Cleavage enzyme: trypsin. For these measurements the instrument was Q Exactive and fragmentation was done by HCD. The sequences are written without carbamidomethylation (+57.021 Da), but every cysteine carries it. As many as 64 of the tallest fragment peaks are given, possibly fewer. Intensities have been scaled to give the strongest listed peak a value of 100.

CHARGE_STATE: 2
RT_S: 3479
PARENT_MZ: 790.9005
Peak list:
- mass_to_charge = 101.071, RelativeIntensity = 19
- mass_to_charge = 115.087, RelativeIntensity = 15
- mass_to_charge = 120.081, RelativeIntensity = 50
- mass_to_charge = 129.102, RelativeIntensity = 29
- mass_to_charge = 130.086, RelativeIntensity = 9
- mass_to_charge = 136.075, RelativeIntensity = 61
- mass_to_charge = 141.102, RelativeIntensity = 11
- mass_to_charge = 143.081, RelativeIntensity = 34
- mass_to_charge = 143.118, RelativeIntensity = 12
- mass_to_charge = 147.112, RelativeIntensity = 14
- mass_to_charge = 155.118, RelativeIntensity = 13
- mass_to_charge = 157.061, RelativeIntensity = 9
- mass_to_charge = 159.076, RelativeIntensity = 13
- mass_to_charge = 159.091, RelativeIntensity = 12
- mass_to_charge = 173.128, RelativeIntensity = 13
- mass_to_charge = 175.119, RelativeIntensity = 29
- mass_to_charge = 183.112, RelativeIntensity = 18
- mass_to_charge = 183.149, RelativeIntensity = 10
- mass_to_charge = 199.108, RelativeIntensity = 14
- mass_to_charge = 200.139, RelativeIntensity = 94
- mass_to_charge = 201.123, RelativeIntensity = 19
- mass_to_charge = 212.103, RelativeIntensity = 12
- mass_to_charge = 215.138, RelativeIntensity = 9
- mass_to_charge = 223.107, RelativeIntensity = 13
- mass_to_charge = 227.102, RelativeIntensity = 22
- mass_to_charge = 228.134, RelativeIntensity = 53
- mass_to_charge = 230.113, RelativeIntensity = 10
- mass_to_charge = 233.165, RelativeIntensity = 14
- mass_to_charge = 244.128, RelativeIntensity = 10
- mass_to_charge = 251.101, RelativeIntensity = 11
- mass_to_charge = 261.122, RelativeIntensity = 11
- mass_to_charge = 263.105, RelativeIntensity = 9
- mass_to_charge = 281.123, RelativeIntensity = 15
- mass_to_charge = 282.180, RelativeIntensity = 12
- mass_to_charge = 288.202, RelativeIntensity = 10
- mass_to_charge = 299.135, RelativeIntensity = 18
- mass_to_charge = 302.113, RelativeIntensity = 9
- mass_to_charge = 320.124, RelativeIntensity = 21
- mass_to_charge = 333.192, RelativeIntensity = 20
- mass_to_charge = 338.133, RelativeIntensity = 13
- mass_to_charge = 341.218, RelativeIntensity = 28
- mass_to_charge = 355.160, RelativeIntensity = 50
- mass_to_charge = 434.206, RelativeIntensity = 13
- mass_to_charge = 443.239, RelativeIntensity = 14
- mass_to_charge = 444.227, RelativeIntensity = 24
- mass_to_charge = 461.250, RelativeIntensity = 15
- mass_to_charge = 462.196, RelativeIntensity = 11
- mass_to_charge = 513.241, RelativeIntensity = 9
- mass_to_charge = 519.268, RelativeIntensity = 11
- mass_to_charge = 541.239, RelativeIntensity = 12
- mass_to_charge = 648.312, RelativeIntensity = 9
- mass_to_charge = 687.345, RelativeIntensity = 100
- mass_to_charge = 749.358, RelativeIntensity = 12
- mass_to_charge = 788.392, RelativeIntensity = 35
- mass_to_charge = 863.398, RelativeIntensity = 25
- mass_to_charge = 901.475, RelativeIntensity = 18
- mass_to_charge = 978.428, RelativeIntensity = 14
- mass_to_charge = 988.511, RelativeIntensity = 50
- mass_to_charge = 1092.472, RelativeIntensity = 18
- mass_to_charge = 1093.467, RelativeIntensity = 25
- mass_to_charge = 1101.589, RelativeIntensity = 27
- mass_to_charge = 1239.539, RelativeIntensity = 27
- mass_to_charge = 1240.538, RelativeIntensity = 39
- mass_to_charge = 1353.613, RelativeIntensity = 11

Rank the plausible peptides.
AASSYLSLTPEQWK, probability 99%

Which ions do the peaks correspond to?
101.071 Q immonium, 115.087 a2, 129.102 y1-H2O, 130.086 y1-NH3, 136.075 Y immonium, 143.081 b2, 147.112 y1, 159.091 W immonium, 212.103 b3-H2O, 230.113 b3, 299.135 b4-H2O, 320.124 int. SSY-H2O, 333.192 y2, 338.133 int. SSY, 355.160 int. PEQ, 443.239 y3-H2O, 444.227 y3-NH3, 461.250 y3, 462.196 b5-H2O, 541.239 int. PEQW, 687.345 y5, 788.392 y6, 901.475 y7, 988.511 y8, 1101.589 y9

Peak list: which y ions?
y1, y2, y3, y5, y6, y7, y8 and y9.

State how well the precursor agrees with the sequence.
The mass error is -1.1 ppm, as the calculated m/z is 790.9014.